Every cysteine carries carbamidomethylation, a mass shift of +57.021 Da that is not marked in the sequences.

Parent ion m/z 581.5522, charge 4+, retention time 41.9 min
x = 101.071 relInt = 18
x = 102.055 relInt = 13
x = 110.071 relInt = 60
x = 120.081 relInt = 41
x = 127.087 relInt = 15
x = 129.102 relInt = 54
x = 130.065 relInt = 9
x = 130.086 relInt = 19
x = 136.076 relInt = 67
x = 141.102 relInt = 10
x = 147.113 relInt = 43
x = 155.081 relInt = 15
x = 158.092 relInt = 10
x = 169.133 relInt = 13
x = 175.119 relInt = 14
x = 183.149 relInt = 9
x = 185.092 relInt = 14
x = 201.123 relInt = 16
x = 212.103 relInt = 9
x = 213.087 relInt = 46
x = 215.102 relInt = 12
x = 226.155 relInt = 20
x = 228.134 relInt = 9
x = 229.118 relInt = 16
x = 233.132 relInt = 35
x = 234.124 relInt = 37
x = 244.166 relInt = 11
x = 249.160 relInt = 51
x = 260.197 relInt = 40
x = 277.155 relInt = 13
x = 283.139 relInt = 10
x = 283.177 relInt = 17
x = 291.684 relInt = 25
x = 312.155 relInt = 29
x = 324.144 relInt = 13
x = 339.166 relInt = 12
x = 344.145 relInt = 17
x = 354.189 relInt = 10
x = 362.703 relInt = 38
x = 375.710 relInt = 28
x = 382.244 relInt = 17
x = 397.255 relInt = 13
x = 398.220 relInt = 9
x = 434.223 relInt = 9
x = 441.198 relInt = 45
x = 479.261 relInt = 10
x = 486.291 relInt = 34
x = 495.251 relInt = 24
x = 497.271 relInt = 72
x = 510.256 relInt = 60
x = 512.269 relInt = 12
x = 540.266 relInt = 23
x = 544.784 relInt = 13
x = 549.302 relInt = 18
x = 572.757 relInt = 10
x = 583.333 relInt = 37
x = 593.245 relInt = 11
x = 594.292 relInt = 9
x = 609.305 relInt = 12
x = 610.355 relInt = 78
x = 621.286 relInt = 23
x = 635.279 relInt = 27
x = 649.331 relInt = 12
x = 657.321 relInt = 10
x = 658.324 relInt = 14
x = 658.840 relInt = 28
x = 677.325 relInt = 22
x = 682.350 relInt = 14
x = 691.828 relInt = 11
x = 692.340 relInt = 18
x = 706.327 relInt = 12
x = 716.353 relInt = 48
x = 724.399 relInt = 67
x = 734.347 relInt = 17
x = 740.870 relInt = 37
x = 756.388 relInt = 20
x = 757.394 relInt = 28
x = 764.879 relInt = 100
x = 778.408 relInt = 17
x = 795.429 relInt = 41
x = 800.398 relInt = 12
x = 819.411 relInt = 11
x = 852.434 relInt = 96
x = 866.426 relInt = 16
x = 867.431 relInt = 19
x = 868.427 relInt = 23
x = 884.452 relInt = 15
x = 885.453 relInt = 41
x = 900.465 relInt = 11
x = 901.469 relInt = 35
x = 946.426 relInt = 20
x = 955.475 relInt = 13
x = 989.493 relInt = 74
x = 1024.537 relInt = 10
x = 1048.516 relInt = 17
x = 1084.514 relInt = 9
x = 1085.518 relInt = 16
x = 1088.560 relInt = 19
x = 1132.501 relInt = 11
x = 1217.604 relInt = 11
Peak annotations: 147.113 y1+, 260.197 y2+, 397.255 y3+, 583.333 y4+, 852.434 y7+, 989.493 y8+, 495.251 y8++, 1088.560 y9+, 544.784 y9++, 1217.604 y10+, 609.305 y10++, 658.840 y11++, 716.353 y12++, 800.398 y14++, 155.081 b2+, 283.177 b3+, 382.244 b4+, 497.271 b5+, 610.355 b6+, 724.399 b7+, 362.703 b7++, 795.429 b8+, 398.220 b8++, 129.102 y1-H2O+, 130.086 y1-NH3+, 479.261 b5-H2O+, 354.189 b7-NH3++, 778.408 b8-NH3+, 127.087 a2+, 185.092 internal PD-CO, 201.123 internal DI-CO, 213.087 internal PD, 215.102 internal VD, 226.155 internal PK, 228.134 internal IN, 229.118 internal DI, 283.139 internal NAP, 312.155 internal PDV, 324.144 internal WH, 344.145 internal DVE, 441.198 internal PDVE, 540.266 internal PDVEV, 677.325 internal PDVEVH, 102.055 imm. E, 110.071 imm. H
Interpretation: GPKVDINAPDVEVHGPDWHLK
Estimated probability: 0.99
Competing matches: none
Modifications: none | Formula: C105H159N29O31 | Monoisotopic mass: 2322.1757 Da | Precursor mass error: +1.7 ppm | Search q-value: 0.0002 | Species: Homo sapiens

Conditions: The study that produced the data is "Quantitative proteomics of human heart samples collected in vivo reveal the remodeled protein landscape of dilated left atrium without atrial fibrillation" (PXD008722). The specimen is from Homo sapiens. The sample: material: right atrium biopsy; clinical group: mitral valve regurgitation; fraction: 1. Digestion was done with trypsin. Note that the data were acquired on Q Exactive with HCD fragmentation.